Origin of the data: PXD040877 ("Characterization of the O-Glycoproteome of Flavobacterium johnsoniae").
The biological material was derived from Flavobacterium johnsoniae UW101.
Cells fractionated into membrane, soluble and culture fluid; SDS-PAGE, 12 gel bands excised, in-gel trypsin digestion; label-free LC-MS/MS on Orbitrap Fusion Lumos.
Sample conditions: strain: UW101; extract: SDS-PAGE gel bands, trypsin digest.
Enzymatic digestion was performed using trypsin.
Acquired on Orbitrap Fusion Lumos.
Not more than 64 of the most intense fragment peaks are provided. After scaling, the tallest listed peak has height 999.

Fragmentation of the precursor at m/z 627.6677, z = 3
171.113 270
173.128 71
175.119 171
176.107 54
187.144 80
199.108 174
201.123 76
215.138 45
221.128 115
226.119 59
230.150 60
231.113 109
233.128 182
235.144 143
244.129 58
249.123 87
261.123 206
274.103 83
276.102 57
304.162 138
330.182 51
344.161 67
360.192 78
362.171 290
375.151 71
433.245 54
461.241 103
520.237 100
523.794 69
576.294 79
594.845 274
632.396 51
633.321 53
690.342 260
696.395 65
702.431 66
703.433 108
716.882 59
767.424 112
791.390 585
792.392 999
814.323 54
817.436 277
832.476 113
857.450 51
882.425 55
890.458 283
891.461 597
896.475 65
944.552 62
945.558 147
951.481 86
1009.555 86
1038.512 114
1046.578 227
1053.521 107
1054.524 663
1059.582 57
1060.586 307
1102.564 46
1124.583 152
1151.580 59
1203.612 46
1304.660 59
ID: FTVTTGDIPAHFAFKTK (prob. 90%)
Calculated mass: 1879.9832 Da; Intensity explained: 8%; Backbone bonds with an ion: 3 of 16; Neutral mass: 1879.981 Da
Peak annotations: 221.13 a2; 230.15 y2-H2O; 231.11 b2-H2O; 249.12 b2; 330.18 b3-H2O; 523.79 y9²⁺; 716.88 y13²⁺; 1046.58 y9